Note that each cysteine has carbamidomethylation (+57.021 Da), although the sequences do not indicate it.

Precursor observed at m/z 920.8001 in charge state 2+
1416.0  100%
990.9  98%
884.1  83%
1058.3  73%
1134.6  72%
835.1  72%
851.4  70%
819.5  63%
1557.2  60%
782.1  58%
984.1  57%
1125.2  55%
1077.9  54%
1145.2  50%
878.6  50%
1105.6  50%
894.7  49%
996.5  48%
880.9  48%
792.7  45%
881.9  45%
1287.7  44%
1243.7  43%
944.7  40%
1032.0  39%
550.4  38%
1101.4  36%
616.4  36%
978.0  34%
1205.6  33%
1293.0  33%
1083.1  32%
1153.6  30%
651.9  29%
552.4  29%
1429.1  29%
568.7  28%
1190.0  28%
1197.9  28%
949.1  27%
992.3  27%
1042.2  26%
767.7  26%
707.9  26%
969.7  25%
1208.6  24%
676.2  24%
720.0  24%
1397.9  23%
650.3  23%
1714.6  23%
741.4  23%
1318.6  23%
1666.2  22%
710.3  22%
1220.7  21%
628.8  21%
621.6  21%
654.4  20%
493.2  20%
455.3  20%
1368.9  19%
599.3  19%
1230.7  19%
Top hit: unassigned
Neutral mass: 1839.586 Da

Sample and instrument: organism=Arabidopsis thaliana. Proteolysis was carried out with trypsin. Instrument of acquisition: LTQ Orbitrap Velos. Low-resolution MS/MS; allow 0.5 m/z on fragment masses.